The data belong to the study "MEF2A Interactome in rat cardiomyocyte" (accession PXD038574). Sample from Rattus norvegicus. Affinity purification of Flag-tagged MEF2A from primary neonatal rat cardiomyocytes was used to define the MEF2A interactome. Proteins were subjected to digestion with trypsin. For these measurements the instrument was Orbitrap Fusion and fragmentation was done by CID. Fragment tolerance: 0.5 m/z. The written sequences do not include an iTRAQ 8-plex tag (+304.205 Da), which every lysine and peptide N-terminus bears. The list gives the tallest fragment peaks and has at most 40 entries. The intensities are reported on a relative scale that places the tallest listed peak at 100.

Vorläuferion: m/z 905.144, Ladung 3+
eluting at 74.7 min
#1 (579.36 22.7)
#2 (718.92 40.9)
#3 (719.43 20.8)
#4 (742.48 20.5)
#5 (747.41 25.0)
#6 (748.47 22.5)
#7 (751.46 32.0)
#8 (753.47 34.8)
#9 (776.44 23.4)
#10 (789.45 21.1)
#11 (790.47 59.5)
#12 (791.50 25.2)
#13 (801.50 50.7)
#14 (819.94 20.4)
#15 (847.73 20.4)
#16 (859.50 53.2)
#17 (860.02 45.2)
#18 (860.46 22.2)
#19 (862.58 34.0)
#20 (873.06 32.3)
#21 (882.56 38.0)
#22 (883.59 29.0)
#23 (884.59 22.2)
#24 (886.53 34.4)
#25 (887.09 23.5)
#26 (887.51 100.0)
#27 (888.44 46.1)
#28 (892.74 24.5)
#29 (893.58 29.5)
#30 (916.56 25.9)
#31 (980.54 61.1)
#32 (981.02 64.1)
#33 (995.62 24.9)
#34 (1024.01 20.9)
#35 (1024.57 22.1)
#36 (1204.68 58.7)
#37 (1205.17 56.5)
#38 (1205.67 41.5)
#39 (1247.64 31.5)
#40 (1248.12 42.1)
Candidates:
1. QKYEESQSELESSQK picked at isotope +1: 0.55
2. QKYEESQ(deam)SELESSQK: 0.20
3. Q(deam)KYEESQSELESSQK: 0.10
Observed mass: 2712.410 Da (M+1 peak)
Annotated peaks, assuming the first: y2 579.36; b7-H2O++ 742.48; b7++ 751.46; y4 753.47; b9++ 859.50; y5 882.56; b11++ 980.54; y6 995.62; b12++ 1024.01